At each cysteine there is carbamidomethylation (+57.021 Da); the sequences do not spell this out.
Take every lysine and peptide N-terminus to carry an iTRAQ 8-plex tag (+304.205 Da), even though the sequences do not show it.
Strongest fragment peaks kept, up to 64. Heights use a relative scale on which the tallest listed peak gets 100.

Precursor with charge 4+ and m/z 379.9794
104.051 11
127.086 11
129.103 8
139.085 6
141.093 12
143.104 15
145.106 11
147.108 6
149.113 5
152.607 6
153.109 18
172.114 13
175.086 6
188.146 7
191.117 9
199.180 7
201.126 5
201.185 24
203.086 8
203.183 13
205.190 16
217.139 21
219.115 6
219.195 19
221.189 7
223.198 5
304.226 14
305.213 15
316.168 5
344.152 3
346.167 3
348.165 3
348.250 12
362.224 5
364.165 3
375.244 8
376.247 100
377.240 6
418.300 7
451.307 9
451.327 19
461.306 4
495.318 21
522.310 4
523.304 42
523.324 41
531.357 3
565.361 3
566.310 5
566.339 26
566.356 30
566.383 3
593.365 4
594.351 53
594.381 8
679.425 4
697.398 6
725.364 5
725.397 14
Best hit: AFAMIIDK
Probability: 99%
PTMs: only the fixed ones | Monoisotopic mass: 1515.8944 Da | Cleavages seen: 7 of 7 | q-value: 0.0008 | Precursor neutral mass: 1515.888 Da
Peaks accounted for:
104.051,M immonium
203.086,int. AM
305.213,cleaved tag
316.168,int. AMI
348.250,a1
376.247,b1
451.327,y1
495.318,a2
523.324,b2
566.339,y2
566.356,a3
594.351,b3
679.425,y3
697.398,a4
725.397,b4

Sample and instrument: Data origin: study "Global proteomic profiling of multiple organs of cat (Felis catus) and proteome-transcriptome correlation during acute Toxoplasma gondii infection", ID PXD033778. Organism: Felis catus. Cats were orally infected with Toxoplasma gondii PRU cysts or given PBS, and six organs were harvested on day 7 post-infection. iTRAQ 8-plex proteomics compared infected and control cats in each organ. The protease used was trypsin. The spectra were recorded on TripleTOF 5600.